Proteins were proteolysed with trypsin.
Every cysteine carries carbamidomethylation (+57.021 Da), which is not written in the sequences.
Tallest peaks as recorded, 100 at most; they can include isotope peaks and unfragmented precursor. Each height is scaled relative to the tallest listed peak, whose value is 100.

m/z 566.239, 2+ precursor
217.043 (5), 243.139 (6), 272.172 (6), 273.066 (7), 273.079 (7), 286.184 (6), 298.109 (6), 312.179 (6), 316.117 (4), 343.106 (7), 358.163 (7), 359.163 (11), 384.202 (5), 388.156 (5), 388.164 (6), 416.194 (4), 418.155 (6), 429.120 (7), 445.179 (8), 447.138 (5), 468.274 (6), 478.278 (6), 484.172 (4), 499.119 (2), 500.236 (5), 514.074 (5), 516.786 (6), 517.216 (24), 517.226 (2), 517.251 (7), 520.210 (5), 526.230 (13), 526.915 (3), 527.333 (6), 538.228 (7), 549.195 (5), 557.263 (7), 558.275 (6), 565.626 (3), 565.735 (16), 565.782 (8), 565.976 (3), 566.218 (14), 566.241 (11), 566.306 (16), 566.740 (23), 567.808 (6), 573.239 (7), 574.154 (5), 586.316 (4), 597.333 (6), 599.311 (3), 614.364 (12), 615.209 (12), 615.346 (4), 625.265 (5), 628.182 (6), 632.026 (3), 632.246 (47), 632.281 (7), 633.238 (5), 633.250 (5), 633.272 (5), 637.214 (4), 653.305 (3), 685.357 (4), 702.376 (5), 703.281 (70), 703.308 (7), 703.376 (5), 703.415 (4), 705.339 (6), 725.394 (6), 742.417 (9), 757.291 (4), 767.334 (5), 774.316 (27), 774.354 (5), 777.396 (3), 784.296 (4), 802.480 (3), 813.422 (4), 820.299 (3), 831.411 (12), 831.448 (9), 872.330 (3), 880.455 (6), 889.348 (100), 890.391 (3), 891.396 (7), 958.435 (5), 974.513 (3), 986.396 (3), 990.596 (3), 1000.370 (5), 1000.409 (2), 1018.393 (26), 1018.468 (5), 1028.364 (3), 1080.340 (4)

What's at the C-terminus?
It is arginine (R).

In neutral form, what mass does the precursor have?
The neutral mass is 1130.463 Da, from (m/z − 1.00728) × 2.

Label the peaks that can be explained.
243.139 b_2+, 316.117 internal-EDA, 343.106 internal-VY(ph), 358.163 b_3+, 418.155 y_2+, 445.179 y_7++, 500.236 b_5+, 517.216 y_3+, 517.251 p-H3PO4++, 566.241 p++, 615.209 y_4-NH3+, 632.246 y_4+, 633.250 y_4+ isotope, 703.281 y_5+, 757.291 y_6-NH3+, 774.316 y_6+, 872.330 y_7-NH3+, 889.348 y_7+, 1000.370 y_8-H2O+, 1018.393 y_8+

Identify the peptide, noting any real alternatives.
LEDAADVY(ph)R 99%

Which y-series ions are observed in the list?
y2, y3, y4, y5, y6, y7 and y8.

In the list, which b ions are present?
b2, b3 and b5.

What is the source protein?
N-alpha-acetyltransferase 15, NatA auxiliary subunit (NAA15, Q9BXJ9), residues 240 to 248.

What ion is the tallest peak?
m/z 889.348 represents y_7+, namely the last 7 residues (DAADVYR), charge 1+.